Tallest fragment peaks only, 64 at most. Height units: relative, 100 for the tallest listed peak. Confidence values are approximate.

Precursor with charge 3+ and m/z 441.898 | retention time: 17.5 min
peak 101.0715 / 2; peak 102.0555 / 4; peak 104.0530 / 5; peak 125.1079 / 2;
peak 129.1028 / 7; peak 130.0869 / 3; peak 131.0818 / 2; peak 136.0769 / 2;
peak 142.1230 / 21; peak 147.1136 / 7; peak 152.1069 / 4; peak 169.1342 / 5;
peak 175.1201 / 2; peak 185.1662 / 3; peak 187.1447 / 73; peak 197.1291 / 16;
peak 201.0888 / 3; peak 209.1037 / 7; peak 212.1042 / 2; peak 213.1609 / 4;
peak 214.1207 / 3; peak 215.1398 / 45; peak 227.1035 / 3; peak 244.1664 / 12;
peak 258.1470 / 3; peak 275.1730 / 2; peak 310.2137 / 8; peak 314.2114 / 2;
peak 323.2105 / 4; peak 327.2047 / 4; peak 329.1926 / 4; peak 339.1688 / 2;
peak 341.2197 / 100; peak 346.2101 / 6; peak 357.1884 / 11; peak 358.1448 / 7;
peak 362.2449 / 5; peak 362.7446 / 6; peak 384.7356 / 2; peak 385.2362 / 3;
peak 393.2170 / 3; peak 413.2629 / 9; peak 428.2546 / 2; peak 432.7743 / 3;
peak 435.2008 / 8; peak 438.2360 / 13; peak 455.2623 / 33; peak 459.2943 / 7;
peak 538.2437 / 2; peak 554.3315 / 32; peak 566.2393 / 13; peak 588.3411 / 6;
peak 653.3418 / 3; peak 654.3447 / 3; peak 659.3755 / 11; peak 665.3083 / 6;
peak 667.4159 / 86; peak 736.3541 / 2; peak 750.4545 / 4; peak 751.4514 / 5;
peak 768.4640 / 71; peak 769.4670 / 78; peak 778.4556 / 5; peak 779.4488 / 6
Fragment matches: 147.1136 = y1 +K, 275.1730 = y2 +Q, 346.2101 = y3 +A, 459.2943 = y4 +L, 588.3411 = y5 +E, 659.3755 = y6 +A, 209.1037 = b2 +AH, 435.2008 = b4 +PE, 566.2393 = b5 +M, 665.3083 = b6 +V, 736.3541 = b7 +A, 129.1028 = y1-H2O, 130.0869 = y1-NH3, 258.1470 = y2-NH3, 538.2437 = a5, 101.0715 = imm(Q), 102.0555 = imm(E), 104.0530 = imm(M)
Ranked matches:
- AHPEMVAELAQK (strong, 90%)
Chemical formula: C57H94N16O18S | Order not fixed by the main ion series: A1-H2, P3-E4
Probable second peptide in the scan: ITLVNPPK, charge 2, m/z 441.28; its peaks: 215.1398 = b2, 244.1664 = y2, 341.2197 = y3, 455.2623 = y4, 554.3315 = y5, 667.4159 = y6, 768.4640 = y7

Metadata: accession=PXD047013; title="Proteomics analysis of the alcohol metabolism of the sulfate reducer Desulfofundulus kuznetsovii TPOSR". Material from Desulfofundulus sp. TPOSR was analysed. Sample details: strain: TPOSR (DSM 110707); genome: GCF_011393055.1; material: cells; treatment: lactate (20 mM) as electron donor; time: mid-exponential phase. The protease used was trypsin. Which instrument and fragmentation? Orbitrap Exploris 480 and HCD.